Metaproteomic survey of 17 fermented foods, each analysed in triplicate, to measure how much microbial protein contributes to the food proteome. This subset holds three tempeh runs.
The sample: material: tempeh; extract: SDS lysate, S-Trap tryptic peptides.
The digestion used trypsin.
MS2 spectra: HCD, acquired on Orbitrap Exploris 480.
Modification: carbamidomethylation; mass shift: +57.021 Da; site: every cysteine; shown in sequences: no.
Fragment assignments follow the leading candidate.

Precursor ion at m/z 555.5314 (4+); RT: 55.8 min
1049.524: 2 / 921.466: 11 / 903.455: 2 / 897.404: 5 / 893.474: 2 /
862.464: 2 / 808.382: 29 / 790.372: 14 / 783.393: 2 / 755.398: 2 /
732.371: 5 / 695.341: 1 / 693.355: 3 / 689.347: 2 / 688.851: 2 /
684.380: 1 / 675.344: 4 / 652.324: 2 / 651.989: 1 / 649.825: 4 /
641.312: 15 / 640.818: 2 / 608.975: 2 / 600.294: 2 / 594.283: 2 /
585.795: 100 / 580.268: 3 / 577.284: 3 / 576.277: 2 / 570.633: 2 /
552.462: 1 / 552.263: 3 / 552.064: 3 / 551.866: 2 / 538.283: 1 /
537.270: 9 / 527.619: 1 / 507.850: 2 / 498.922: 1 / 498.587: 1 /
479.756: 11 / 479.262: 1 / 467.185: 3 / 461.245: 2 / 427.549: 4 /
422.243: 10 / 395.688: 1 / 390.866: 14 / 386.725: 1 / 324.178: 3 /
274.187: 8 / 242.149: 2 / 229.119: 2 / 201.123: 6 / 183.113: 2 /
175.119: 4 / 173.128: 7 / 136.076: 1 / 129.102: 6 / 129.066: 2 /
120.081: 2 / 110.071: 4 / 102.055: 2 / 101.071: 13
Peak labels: {"101.071": "immonium Q", "102.055": "a1", "110.071": "immonium H", "175.119": "y1", "201.123": "a2", "229.119": "b2", "242.149": "internal IQ", "274.187": "y2", "386.725": "y7 2+", "390.866": "y11 3+", "395.688": "b7-H2O 2+", "422.243": "y8 2+", "467.185": "internal HDVD", "479.262": "b4", "479.756": "y9 2+", "537.270": "y10 2+", "576.277": "b5-H2O", "577.284": "y11-NH3 2+", "585.795": "y11 2+", "594.283": "b5", "640.818": "y12-H2O 2+", "641.312": "y12-NH3 2+", "649.825": "y12 2+", "675.344": "b6-H2O", "684.380": "y6-NH3", "693.355": "b6", "790.372": "b7-H2O", "808.382": "b7", "893.474": "a8", "903.455": "b8-H2O", "921.466": "b8", "1049.524": "b9"}
Sequence: EVIHDVDIQPDDAAAAREVR
Estimated probability: 99%
Calculated mass: 2218.0978 Da | Precursor mass error: -0.6 ppm | Share of listed intensity explained: 79% | Residues whose order the peaks leave open: E1-V2, I3-H4, A14-E18